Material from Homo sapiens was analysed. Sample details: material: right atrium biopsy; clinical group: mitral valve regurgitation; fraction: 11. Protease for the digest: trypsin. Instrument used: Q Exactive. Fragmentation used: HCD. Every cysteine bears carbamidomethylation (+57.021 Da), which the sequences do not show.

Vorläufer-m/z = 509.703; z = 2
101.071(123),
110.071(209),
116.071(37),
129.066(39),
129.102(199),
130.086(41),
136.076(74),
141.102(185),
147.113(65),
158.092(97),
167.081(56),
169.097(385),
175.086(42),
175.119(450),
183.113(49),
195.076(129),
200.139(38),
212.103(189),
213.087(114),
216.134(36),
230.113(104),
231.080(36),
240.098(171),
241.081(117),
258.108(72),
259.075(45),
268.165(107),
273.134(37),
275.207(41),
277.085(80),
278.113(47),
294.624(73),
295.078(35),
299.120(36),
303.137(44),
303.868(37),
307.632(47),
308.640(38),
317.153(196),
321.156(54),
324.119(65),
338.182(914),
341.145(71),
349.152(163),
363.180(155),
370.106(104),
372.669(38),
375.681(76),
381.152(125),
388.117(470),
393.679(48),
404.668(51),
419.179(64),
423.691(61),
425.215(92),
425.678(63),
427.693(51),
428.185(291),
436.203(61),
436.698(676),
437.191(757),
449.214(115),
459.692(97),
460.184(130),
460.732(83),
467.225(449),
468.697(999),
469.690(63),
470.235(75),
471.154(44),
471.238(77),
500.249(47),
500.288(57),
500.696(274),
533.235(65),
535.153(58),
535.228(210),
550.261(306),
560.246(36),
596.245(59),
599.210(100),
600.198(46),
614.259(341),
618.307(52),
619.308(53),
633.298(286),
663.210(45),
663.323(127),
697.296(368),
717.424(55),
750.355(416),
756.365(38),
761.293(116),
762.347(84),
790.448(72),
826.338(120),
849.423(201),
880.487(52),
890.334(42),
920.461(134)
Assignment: QEM[+15.9949]M[+15.9949]EYR 0.99
PTMs: oxidation on M3 and oxidation on M4
Elemental formula: C40H63N11O16S2
Intensity explained: 37%
Cleavages seen: 6 of 6
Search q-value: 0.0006
From protein: Desmin (DES, P17661)
Neutral mass: 1017.391 Da
Order not fixed by the main ion series: none
Interpreted peaks:
y1: 175.119
y2: 338.182
y3: 467.225
y4: 614.259
y4^2+: 307.632
y5: 761.293
y5^2+: 381.152
y6: 890.334
b2: 258.108
y1-NH3: 158.092
y2-NH3: 321.156
y3-H2O: 449.214
y4-CH4SO: 550.261
y4-H2O: 596.245
y4-NH3^2+: 299.120
y5-CH4SO: 697.296
y5-CH4SO^2+: 349.152
y6-CH4SO: 826.338
b2-H2O: 240.098
b2-NH3: 241.081
b3-CH4SO: 341.145
b3-NH3: 388.117
b4-NH3: 535.153
b5-H2O: 663.210
a1: 101.071
a2: 230.113
p-H2O^2+: 500.696
imm(Y): 136.076